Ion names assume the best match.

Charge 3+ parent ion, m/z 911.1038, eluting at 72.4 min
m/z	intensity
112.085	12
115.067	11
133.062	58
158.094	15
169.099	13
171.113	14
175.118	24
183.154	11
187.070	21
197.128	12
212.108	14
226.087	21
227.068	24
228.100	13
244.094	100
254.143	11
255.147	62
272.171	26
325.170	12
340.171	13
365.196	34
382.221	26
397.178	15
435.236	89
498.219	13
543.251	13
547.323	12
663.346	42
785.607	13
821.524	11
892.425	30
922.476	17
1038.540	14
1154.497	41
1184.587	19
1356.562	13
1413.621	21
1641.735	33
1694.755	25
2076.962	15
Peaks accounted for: 175.12 y1 +R, 272.17 y2 +P, 435.24 y3 +Y, 663.35 y5 +LD, 892.43 y7 +ND, 1154.50 y9 +FD, 1356.56 y11 +SD, 1694.76 y14 +PLQ, 244.09 b2 +DQ, 543.25 b5 +LGE, 158.09 y1-NH3, 255.15 y2-NH3, 227.07 b2-NH3, 397.18 b4-NH3, 171.11 int LG, 187.07 int GE, 382.22 int PAGR, 112.09 R-NH3 immonium
Peptide candidates: {"DQLGELPAGRPLQSDFDNDLDYPR": "90%"}
Elemental formula: C118H179N33O42 | Precursor mass error: +0.4 ppm | Backbone bonds with an ion: 10 of 23 | Protein's organism: Corynebacterium glutamicum | Precursor neutral mass: 2730.290 Da

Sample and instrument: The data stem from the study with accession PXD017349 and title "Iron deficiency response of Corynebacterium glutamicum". Organism(s): Corynebacterium glutamicum ATCC 13032. Digestion was done with trypsin. Which instrument? TripleTOF 6600.